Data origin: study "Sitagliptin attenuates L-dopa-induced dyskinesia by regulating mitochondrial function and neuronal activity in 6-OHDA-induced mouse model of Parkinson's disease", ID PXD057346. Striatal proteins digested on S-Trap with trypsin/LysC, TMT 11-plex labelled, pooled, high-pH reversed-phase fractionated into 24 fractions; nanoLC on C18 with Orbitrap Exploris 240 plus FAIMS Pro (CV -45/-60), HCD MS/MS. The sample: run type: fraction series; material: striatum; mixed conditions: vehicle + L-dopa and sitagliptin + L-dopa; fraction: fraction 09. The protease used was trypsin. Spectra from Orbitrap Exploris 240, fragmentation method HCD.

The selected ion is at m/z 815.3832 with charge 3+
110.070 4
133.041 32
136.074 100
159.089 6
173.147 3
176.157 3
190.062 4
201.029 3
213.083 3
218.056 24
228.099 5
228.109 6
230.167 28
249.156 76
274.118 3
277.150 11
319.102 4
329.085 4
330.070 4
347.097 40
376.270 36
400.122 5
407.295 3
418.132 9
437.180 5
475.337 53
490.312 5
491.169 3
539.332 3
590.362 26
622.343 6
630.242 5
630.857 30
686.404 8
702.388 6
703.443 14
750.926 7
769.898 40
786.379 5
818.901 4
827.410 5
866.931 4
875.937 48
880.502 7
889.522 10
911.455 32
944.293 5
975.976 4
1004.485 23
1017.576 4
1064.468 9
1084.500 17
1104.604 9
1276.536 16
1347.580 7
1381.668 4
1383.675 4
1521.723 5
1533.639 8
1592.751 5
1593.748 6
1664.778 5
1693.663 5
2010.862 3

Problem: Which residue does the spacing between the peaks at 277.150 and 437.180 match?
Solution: The gap is 160.030, which matches cysteine (C) with carbamidomethylation, residue mass 160.031.

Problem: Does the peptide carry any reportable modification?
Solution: Yes. On the peptide: carbamidomethylation on C3 and a TMT 6/10/11-plex tag on K18.

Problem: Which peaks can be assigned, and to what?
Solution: 133.041 imm C(cam), 136.074 imm Y, 159.089 imm W, 190.062 C(cam)G-CO internal, 213.083 PD internal, 218.056 C(cam)G internal, 230.167 cleaved tag, 249.156 a2+, 274.118 IC(cam) internal, 277.150 b2+, 329.085 C(cam)GE-H2O internal, 347.097 C(cam)GE internal, 376.270 y1+, 418.132 C(cam)GEA internal, 437.180 b3+, 475.337 y2+, 491.169 PDYD internal, 590.362 y3+, 622.343 y8-NH3++, 630.857 y8++, 703.443 y4+, 769.898 y10++, 818.901 y11-NH3++, 827.410 y11++, 866.931 y12-H2O++, 875.937 y12++, 889.522 y5+, 911.455 y13++, 975.976 y14++, 1004.485 y15++, 1017.576 y6+, 1084.500 y16++, 1104.604 y7+

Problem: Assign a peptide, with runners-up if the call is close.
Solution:
- YIC(cam)GEAPDYDRSQWLDVK(tmt) (prob. 99%)

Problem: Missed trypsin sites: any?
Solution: 1 missed, following R11.